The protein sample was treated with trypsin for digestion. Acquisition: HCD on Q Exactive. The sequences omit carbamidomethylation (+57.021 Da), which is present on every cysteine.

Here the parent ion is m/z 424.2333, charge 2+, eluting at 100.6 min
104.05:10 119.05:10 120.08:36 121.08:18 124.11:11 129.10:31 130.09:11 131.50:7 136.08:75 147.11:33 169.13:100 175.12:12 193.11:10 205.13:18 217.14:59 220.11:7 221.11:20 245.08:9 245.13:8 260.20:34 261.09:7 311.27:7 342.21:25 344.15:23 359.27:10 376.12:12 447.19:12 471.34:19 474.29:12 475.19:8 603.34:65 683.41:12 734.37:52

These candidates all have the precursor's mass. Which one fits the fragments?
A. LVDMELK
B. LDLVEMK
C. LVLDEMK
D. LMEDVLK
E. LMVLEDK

D, namely LMEDVLK. Count the b and y ions that match: 3 for A, 2 for B, 2 for C, 7 for D and 4 for E.

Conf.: 99%
Fragment ions: 104.05: imm M; 129.10: y1-H2O; 130.09: y1-NH3; 147.11: y1; 217.14: a2; 245.13: b2; 260.20: y2; 344.15: int EDV; 359.27: y3; 376.12: int MED; 474.29: y4; 475.19: int MEDV; 603.34: y5; 734.37: y6